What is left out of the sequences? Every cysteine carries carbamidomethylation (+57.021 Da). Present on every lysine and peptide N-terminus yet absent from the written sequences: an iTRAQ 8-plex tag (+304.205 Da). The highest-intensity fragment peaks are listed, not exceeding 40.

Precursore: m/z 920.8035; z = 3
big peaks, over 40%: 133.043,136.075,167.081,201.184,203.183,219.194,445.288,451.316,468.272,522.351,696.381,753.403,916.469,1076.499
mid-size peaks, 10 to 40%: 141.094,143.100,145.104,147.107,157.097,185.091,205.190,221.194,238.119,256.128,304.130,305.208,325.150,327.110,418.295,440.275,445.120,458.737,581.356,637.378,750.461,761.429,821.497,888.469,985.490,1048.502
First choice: YLDGYCPSASSLAYSALDAK, near certain
Modified residues: only the fixed ones
Molecular formula: C109[13C]14H190N28[15N]2O39S
Matched intensity: 65%
Protein: Transmembrane protein 215 (Tmem215, D3ZI94)
Residues: 161-180
Stretches of unproven order: P7-S15
Assignments:
451.32: y1
522.35: y2
637.38: y3
750.46: y4
821.50: y5
468.27: b1
581.36: b2
696.38: b3
753.40: b4
916.47: b5
1076.50: b6
440.28: a1
888.47: a5
1048.50: a6
157.10: int(PS-CO)
167.08: int(PS-H2O)
185.09: int(PS)
238.12: int(PSA-H2O)
256.13: int(PSA)
133.04: immonium C(cam)
136.08: immonium Y
305.21: whole tag

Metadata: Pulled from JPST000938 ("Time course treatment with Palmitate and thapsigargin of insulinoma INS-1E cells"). Biological source: Rattus rattus. Proteins were subjected to digestion with trypsin. Setup: LTQ Orbitrap Velos, HCD.